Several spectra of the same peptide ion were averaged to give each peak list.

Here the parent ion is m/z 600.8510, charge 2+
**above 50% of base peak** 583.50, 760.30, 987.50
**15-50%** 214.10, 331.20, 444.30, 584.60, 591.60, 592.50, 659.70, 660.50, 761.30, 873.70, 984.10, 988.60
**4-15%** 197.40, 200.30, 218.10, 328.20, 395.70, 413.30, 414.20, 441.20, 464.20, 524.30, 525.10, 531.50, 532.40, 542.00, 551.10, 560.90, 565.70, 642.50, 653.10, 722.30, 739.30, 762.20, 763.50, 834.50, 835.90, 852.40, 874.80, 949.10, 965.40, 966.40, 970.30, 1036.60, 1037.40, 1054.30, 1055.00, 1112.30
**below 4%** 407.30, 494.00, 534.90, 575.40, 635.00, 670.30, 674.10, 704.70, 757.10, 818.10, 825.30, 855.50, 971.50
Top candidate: VNNLTQSILAK (near certain)
Share of listed intensity explained: 54% | Protein: Type I restriction enzyme EcoKI specificity subunit (hsdS, P05719) | Taxon: Escherichia coli
Fragment assignments: 214.10 = b2 | 218.10 = y2 | 328.20 = b3 | 331.20 = y3 | 413.30 = a4 | 441.20 = b4 | 444.30 = y4 | 524.30 = b5-H2O | 525.10 = b5-NH3 | 531.50 = y5 | 591.60 = parent-H2O^2 | 670.30 = b6 | 739.30 = b7-H2O | 760.30 = y7 | 761.30 = y7+i | 852.40 = b8-H2O | 855.50 = y8-H2O | 873.70 = y8 | 874.80 = y8+i | 965.40 = b9-H2O | 987.50 = y9 | 988.60 = y9+i | 1036.60 = b10-H2O | 1037.40 = b10-NH3

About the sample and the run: Sample organism: Escherichia coli. Fragmentation method: CID. Fragment m/z values are accurate only to about 0.5.